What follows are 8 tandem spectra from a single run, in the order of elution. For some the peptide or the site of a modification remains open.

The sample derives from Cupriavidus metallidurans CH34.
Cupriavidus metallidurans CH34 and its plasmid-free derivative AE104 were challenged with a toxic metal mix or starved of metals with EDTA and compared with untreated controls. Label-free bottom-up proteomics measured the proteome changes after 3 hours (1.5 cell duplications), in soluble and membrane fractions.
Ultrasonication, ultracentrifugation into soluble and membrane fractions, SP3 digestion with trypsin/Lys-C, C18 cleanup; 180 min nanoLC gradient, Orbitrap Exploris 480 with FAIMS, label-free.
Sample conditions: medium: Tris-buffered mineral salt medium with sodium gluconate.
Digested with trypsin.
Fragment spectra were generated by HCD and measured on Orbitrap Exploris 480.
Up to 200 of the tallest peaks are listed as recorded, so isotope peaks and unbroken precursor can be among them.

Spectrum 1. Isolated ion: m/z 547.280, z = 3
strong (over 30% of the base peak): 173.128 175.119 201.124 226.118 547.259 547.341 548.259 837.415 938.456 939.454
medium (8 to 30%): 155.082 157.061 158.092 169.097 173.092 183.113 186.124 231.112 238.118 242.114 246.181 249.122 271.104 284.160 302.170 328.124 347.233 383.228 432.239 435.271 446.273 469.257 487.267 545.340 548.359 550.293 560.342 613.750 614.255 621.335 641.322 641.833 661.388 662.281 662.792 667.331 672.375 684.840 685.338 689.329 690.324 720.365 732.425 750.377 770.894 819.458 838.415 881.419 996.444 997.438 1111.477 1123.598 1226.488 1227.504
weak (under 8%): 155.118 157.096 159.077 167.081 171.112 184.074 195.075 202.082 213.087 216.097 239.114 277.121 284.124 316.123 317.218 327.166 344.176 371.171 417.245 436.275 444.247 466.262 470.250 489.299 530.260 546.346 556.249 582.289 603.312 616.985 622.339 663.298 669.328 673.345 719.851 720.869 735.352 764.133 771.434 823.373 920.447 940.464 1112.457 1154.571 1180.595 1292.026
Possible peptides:
  VTASTGK[Carbamidomethyl]TSEADFLR (prob. 0.75)
Precursor neutral mass: 1638.818 Da
Fragment matches: 158.092 y1-NH3, 173.128 a2, 175.119 y1, 183.113 b2-H2O, 201.124 b2, 435.271 y3, 436.275 y3 M+1, 550.293 y4, 582.289 y10-NH3(2+), 621.335 y5, 622.339 y5 M+1, 641.322 y11(2+), 684.840 y12(2+), 685.338 y12(2+) M+1, 720.365 y13(2+), 720.869 y13(2+) M+1, 750.377 y6, 837.415 y7, 838.415 y7 M+1, 920.447 y8-H2O, 938.456 y8, 939.454 y8 M+1, 940.464 y8 M+2, 1180.595 y10

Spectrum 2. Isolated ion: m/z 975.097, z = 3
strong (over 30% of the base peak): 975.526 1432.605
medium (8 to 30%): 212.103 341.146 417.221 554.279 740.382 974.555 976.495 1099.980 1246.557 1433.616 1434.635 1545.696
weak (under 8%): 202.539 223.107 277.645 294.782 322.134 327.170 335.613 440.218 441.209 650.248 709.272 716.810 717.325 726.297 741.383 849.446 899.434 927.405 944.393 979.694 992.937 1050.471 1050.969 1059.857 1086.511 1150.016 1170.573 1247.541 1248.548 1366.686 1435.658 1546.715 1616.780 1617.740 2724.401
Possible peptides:
  N[Deamidated]GNPNEVVNGFYAIGEC[Carbamidomethyl]SC[Carbamidomethyl]VSVHGANR with an M+1 precursor (prob. 0.50)
  NGN[Deamidated]PNEVVNGFYAIGEC[Carbamidomethyl]SC[Carbamidomethyl]VSVHGANR with an M+1 precursor (prob. 0.15)
  NGNPN[Deamidated]EVVNGFYAIGEC[Carbamidomethyl]SC[Carbamidomethyl]VSVHGANR with an M+1 precursor (prob. 0.15)
  NGNPNEVVN[Deamidated]GFYAIGEC[Carbamidomethyl]SC[Carbamidomethyl]VSVHGANR with an M+1 precursor (prob. 0.10)
Precursor neutral mass: 2922.269 Da (M+1 peak)
Fragment matches (top candidate): 277.645 y5(2+), 341.146 internal PNE, 417.221 y4, 440.218 internal PNEV, 554.279 y5, 709.272 b7-NH3, 716.810 y13(2+), 726.297 b7, 740.382 y7, 741.383 y7 M+1, 1086.511 y10, 1246.557 y11, 1432.605 y13, 1433.616 y13 M+1, 1545.696 y14

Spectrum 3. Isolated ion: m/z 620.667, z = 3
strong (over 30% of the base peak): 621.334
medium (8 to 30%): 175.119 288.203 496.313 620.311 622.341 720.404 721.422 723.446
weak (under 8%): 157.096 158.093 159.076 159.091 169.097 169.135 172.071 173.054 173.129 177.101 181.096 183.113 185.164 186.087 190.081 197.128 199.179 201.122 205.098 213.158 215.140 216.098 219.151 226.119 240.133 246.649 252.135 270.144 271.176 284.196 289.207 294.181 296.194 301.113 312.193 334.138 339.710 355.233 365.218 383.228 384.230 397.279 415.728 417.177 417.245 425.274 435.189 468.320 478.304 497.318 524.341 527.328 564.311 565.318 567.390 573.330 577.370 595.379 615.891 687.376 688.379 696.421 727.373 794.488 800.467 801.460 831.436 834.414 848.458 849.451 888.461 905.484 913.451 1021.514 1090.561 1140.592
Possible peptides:
  APTLLVTGSN[Deamidated]GQVGFELR (prob. 0.90)
Modifications: deamidation on N10; Precursor neutral mass: 1858.979 Da
Fragment matches: 157.096 internal VG, 158.093 y1-NH3, 159.076 internal TG, 169.097 b2, 173.054 internal N[Deamidated]G, 173.129 internal VT-CO, 175.119 y1, 177.101 internal GF-CO, 183.113 internal VT-H2O, 185.164 internal LV-CO, 186.087 internal GQ, 197.128 internal TL-H2O, 201.122 internal VT, 205.098 internal GF, 213.158 internal LV, 215.140 internal TL, 252.135 b3-H2O, 270.144 b3, 271.176 y2-NH3, 288.203 y2, 289.207 y2 M+1, 294.181 internal PTL-H2O, 301.113 internal N[Deamidated]GQ, 312.193 internal PTL, 334.138 internal GFE, 355.233 a4, 365.218 b4-H2O, 383.228 b4, 384.230 b4 M+1, 415.728 y7-H2O(2+), 417.245 y3, 425.274 internal PTLL, 468.320 a5, 478.304 b5-H2O, 496.313 b5, 497.318 b5 M+1, 524.341 internal PTLLV, 564.311 y4, 565.318 y4 M+1, 577.370 b6-H2O, 595.379 b6, 696.421 b7, 720.404 y6, 831.436 y7-NH3, 848.458 y7, 888.461 y8-NH3, 905.484 y8, 1140.592 b12

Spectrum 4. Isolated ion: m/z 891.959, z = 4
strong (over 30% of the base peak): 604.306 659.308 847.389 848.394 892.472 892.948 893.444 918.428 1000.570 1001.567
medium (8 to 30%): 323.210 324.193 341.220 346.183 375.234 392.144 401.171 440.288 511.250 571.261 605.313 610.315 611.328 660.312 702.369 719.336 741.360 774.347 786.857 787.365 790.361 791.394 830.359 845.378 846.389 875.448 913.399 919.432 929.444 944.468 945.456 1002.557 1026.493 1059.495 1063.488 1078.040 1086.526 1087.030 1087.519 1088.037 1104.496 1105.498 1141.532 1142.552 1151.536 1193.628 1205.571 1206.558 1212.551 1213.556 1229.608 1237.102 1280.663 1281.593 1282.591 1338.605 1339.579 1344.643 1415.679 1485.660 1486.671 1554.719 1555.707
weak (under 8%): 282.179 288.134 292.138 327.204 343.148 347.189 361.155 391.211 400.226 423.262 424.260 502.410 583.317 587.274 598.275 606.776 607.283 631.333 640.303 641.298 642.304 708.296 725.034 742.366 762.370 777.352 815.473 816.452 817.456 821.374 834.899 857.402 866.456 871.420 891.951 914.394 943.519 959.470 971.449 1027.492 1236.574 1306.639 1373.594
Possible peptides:
  QIVVLNIGANAGLEPGHVLALSSDGGHVADPTDGNR with an M+1 precursor (prob. 0.55)
  QIVVLN[Deamidated]IGANAGLEPGHVLALSSDGGHVADPTDGNR (prob. 0.15)
  QIVVLNIGAN[Deamidated]AGLEPGHVLALSSDGGHVADPTDGNR (prob. 0.15)
Deamidation and a 13C precursor both add about 1 Da.
Precursor neutral mass: 3563.807 Da (M+1 peak)
Fragment matches (top candidate): 323.210 b3-H2O, 324.193 b3-NH3, 341.220 b3, 346.183 y3, 347.189 y3 M+1, 423.262 b4-NH3, 440.288 b4, 598.275 y12(2+), 641.298 y6-H2O, 642.304 y6-H2O M+1, 659.308 y6, 660.312 y6 M+1, 774.347 y7, 790.361 y16-H2O(2+), 834.899 y17(2+), 845.378 y8, 1063.488 y10-H2O, 1086.526 y22(2+), 1087.030 y22(2+) M+1, 1142.552 y23-NH3(2+)

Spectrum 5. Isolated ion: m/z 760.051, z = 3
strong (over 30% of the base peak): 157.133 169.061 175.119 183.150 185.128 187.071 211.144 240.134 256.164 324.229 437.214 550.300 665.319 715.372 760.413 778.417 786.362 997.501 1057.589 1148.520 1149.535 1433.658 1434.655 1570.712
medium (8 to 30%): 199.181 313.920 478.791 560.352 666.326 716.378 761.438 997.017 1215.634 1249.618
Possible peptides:
  EGVPLLVHGEVT[Dehydrated]DGDIDIFDR (prob. 0.40)
  EGVPLLVHGEVTD[Dehydrated]GDIDIFDR (prob. 0.25)
  EGVPLLVHGEVTDGD[Dehydrated]IDIFDR (prob. 0.25)
Positional isomers that this scan does not fully resolve.
Precursor neutral mass: 2277.131 Da
Fragment matches (top candidate): 169.061 b2-H2O, 175.119 y1, 183.150 internal PL-CO, 187.071 b2, 211.144 internal PL, 324.229 internal PLL, 437.214 y3, 550.300 y4, 560.352 internal PLLVH, 665.319 y5, 666.326 y5 M+1, 778.417 y6, 997.017 y18(2+), 1148.520 y10, 1433.658 y13, 1434.655 y13 M+1, 1570.712 y14

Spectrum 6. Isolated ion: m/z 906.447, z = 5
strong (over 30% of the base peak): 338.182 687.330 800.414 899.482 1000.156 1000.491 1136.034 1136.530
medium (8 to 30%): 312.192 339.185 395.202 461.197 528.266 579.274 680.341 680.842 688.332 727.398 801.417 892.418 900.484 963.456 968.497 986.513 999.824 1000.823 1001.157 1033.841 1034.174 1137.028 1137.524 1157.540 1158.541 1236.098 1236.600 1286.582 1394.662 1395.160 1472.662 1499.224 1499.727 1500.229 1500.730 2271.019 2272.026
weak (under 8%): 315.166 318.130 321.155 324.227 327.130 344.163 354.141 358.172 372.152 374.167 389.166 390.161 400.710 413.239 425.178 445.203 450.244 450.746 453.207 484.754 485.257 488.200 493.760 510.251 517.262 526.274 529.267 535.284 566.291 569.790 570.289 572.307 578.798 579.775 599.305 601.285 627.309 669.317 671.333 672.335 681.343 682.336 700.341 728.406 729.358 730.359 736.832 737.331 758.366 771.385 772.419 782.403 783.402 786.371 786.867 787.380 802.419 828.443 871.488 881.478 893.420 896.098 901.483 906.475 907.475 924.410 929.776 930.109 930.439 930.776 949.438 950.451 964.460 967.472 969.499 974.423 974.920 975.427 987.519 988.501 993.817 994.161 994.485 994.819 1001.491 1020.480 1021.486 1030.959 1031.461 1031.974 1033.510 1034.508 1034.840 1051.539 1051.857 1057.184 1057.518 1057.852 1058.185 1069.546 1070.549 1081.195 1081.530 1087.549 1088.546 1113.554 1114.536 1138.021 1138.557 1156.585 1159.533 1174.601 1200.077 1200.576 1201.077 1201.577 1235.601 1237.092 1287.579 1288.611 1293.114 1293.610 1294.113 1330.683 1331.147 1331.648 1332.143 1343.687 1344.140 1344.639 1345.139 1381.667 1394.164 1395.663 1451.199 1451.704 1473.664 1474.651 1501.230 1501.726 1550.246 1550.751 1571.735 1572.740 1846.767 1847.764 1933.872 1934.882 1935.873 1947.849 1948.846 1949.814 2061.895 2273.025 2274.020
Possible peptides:
  KADGSLDLVSTSNAATPLTTDAKPLLTC[Carbamidomethyl]DVWEH[Carbamidomethyl]AYYIDYR (prob. 0.70)
Precursor neutral mass: 4527.199 Da
Fragment matches: 312.192 internal TPL, 315.166 b3, 318.130 internal TTD, 321.155 y2-NH3, 324.227 internal PLL, 338.182 y2, 339.185 y2 M+1, 344.163 b7(2+), 358.172 internal NAAT, 374.167 internal TSNA, 389.166 internal TTDA, 390.161 internal STSN, 400.710 b8(2+), 413.239 internal TPLT, 450.244 b9(2+), 450.746 b9(2+) M+1, 453.207 y3, 484.754 b10-H2O(2+), 485.257 b10-H2O(2+) M+1, 493.760 b10(2+), 528.266 internal PLTTD, 529.267 internal PLTTD M+1, 535.284 b11-H2O(2+), 566.291 y4, 572.307 b6, 578.798 b12-H2O(2+), 579.274 y8(2+), 579.775 y8(2+) M+1, 599.305 internal PLTTDA, 669.317 b7-H2O, 671.333 b14-H2O(2+), 680.341 b14(2+), 680.842 b14(2+) M+1, 681.343 b14(2+) M+2, 687.330 b7, 688.332 b7 M+1, 729.358 y5, 730.359 y5 M+1, 736.832 y10(2+), 737.331 y10(2+) M+1, 772.419 a8, 782.403 b8-H2O, 783.402 b8-H2O M+1, 786.371 y11(2+), 786.867 y11(2+) M+1, 800.414 b8, 801.417 b8 M+1, 802.419 b8 M+2, 871.488 a9, 881.478 b9-H2O, 892.418 y6, 893.420 y6 M+1, 896.098 y21(3+), 899.482 b9, 900.484 b9 M+1, 901.483 b9 M+2, 929.776 y22(3+), 930.109 y22(3+) M+1, 930.439 y22(3+) M+2, 930.776 y22(3+) M+3, 963.456 y7, 964.460 y7 M+1, 967.472 y23(3+), 968.497 b10-H2O, 969.499 b10-H2O M+1, 974.423 y14(2+), 974.920 y14(2+) M+1, 975.427 y14(2+) M+2, 986.513 b10, 987.519 b10 M+1, 999.824 y24(3+), 1000.156 y24(3+) M+1, 1000.491 y24(3+) M+2, 1000.823 y24(3+) M+3, 1030.959 y15(2+), 1031.461 y15(2+) M+1, 1033.510 y25(3+), 1033.841 y25(3+) M+1, 1034.174 y25(3+) M+2, 1034.508 y25(3+) M+3, 1057.184 y26(3+), 1057.518 y26(3+) M+1, 1057.852 y26(3+) M+2, 1058.185 y26(3+) M+3, 1069.546 b11-H2O, 1070.549 b11-H2O M+1, 1087.549 b11, 1088.546 b11 M+1, 1136.034 y17(2+), 1136.530 y17(2+) M+1, 1137.028 y17(2+) M+2, 1137.524 y17(2+) M+3, 1156.585 b12-H2O, 1157.540 y8, 1158.541 y8 M+1, 1174.601 b12, 1200.077 y18(2+), 1200.576 y18(2+) M+1, 1201.077 y18(2+) M+2, 1201.577 y18(2+) M+3, 1235.601 y19(2+), 1236.098 y19(2+) M+1, 1236.600 y19(2+) M+2, 1237.092 y19(2+) M+3, 1286.582 y9, 1287.579 y9 M+1, 1293.114 y20(2+), 1293.610 y20(2+) M+1, 1294.113 y20(2+) M+2, 1394.164 y22(2+), 1394.662 y22(2+) M+1, 1395.160 y22(2+) M+2, 1395.663 y22(2+) M+3, 1472.662 y10, 1473.664 y10 M+1, 1499.224 y24(2+), 1499.727 y24(2+) M+1, 1500.229 y24(2+) M+2, 1500.730 y24(2+) M+3, 1571.735 y11, 1572.740 y11 M+1, 1846.767 y13, 1847.764 y13 M+1, 1947.849 y14, 1948.846 y14 M+1, 2271.019 y17, 2272.026 y17 M+1, 2273.025 y17 M+2, 2274.020 y17 M+3

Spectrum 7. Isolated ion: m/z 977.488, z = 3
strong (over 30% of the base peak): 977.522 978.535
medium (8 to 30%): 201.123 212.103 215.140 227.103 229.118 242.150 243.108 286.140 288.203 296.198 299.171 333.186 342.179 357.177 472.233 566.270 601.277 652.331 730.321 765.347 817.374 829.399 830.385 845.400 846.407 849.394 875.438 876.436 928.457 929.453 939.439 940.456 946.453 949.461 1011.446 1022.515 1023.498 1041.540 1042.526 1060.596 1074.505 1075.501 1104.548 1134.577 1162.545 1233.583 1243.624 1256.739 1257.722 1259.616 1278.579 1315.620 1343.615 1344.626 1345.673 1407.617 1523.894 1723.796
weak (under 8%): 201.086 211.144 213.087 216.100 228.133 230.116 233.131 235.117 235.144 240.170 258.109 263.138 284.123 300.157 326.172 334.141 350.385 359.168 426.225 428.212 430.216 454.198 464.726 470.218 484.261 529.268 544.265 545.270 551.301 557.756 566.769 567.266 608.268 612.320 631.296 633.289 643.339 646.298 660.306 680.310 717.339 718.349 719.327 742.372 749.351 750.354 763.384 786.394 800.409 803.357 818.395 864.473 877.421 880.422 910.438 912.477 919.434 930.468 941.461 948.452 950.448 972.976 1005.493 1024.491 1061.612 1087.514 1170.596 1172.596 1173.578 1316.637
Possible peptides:
  LGQMVTINQVLDQETAM[Oxidation]IVVEEMGHK with an M+1 precursor (prob. 0.85)
Modifications: oxidation on M17; Precursor neutral mass: 2929.442 Da (M+1 peak)
Fragment matches: 299.171 b3, 430.216 b4, 472.233 y4, 601.277 y5, 612.320 b6-H2O, 730.321 y6, 910.438 y8-H2O, 928.457 y8, 929.453 y8 M+1, 972.976 y17(2+), 1041.540 y9, 1259.616 y11

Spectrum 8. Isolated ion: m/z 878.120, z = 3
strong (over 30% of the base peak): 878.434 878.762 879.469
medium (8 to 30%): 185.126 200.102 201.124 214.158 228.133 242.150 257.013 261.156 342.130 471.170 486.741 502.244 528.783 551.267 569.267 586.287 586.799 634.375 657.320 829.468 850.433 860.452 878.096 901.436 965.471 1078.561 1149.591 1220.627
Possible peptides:
  QPFNVN[Deamidated]SLAQAAAVAALDDTAFLQR (prob. 0.35)
  QPFN[Deamidated]VNSLAQAAAVAALDDTAFLQR (prob. 0.35)
  QPFNVNSLAQAAAVAALDDTAFLQR with an M+1 precursor (prob. 0.10)
  Q[Deamidated]PFNVNSLAQAAAVAALDDTAFLQR (prob. 0.05)
Deamidation and a 13C precursor both add about 1 Da.
Precursor neutral mass: 2631.338 Da
Fragment matches (top candidate): 200.102 internal AQ, 201.124 internal SL, 242.150 internal LQ, 569.267 b5-NH3, 586.287 b5, 634.375 y5, 850.433 y7, 901.436 b8, 965.471 y8, 1078.561 y9, 1149.591 y10, 1220.627 y11